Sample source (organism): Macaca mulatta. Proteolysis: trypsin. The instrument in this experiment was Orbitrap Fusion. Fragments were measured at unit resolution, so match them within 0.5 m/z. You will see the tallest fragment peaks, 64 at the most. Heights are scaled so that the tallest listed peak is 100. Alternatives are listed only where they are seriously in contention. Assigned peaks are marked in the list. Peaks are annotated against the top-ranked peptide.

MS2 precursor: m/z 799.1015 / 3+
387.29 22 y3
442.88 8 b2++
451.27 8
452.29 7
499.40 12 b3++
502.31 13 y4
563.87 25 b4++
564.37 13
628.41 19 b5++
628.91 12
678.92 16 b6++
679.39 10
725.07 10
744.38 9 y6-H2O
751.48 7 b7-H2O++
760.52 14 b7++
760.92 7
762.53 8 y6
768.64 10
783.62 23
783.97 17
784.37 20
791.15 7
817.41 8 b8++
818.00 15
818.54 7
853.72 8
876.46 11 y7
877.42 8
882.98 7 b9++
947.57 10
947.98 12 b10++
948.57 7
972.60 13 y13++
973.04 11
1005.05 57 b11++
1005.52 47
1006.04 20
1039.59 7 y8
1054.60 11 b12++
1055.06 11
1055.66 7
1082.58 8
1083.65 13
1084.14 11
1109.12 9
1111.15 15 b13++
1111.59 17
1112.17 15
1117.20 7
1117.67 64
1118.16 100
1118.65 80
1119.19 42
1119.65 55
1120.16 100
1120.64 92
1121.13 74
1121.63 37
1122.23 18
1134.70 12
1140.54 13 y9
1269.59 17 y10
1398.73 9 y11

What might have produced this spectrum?
[+304.2071]-FK[+304.2071]LEETYNMEDVLR - very strong

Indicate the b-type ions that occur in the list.
b2, b3, b4, b5, b6, b7, b8, b9, b10, b11, b12 and b13.

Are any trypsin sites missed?
Total missed: 1 (after K2).

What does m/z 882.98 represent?
m/z 882.98 is b9++: the first 9 residues (FKLEETYNM), charge 2+.

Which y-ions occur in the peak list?
y3, y4, y6, y7, y8, y9, y10, y11 and y13.